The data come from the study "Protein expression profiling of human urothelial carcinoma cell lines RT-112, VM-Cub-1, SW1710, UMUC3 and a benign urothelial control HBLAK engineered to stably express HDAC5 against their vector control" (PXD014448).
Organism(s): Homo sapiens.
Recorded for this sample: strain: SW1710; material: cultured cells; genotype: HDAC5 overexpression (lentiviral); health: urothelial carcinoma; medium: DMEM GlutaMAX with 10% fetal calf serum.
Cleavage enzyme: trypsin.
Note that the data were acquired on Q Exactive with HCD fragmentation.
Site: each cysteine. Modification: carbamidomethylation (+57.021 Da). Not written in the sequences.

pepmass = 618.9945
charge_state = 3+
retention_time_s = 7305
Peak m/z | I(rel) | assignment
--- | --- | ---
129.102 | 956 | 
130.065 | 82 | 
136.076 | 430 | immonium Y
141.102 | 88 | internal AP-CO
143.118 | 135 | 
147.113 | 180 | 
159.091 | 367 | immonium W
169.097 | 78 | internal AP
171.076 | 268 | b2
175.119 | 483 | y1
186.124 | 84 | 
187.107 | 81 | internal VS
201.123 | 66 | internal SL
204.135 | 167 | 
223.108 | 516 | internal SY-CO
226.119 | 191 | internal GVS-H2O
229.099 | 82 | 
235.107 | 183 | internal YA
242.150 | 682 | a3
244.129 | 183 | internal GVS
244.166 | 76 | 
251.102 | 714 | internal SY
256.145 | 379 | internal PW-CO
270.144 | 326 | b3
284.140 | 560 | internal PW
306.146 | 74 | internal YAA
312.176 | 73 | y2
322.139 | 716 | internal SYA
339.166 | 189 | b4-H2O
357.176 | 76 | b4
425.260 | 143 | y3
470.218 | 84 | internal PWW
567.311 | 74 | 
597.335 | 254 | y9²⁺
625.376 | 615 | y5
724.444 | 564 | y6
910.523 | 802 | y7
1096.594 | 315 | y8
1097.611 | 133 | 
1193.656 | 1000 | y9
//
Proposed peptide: (ac)-AGVSYAAPWWVSLLHR
Certainty: 99%
Modifications: acetylation on the N-terminus | Error: +2.1 ppm | Matched intensity: 84% | Bonds covered: 11 of 15 | Source protein: Protein tweety homolog 3 (TTYH3, Q9C0H2) | Location: 2-17 | Order taken from the database: A1-G2, Y5-A7, S12-L13